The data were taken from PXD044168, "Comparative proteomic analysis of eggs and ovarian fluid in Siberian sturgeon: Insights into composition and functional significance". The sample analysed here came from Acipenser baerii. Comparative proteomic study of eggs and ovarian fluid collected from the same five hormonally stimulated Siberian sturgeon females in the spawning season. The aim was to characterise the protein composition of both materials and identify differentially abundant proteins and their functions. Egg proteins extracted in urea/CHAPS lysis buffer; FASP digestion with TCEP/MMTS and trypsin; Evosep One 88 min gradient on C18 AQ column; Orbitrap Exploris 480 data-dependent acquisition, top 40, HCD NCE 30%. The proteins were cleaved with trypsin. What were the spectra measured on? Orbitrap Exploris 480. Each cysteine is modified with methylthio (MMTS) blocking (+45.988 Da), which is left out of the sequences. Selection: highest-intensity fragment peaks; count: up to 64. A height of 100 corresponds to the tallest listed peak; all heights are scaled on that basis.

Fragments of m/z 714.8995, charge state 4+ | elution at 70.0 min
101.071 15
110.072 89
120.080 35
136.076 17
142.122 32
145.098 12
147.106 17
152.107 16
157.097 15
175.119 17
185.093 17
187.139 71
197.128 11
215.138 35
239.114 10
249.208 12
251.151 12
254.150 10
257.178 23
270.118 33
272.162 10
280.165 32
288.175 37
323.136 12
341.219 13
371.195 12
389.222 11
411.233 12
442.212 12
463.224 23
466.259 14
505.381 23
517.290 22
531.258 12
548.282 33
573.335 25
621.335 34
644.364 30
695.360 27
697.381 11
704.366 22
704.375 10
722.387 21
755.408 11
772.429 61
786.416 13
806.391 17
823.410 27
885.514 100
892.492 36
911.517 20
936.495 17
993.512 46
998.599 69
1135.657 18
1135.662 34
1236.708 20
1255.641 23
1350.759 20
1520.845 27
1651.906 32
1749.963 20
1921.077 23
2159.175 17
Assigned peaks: y8 (885.514), immonium H (110.072), y9 (998.599), y7 (772.429), b2 (215.138), internal PSVSIH (621.335), y15 (1651.906), y6 (644.364), y14 (1520.845), y5 (573.335), y18 (1921.077), y12 (1350.759), y17^2 (911.517), y11 (1236.708), y10 (1135.657), y20 (2159.175), y1 (175.119), immonium Q (101.071), internal PSVS (371.195), b14^2 (697.381), b2-H2O (197.128), y7-NH3 (755.408), internal TVA (272.162), internal TVA-H2O (254.150)
Rank 1: LTPSVSIHTVAVMGINTHLIQAGVELR
Probability: 99%
Next best: none
Chemical formula: C126H214N36O37S; Calculated monoisotopic mass: 2855.5691 Da; Mass error: -0.1 ppm; Protein match: Vitellogenin (EOD39_12989, A0A662YPP2); Protein positions: 841-867; Observed mass: 2855.569 Da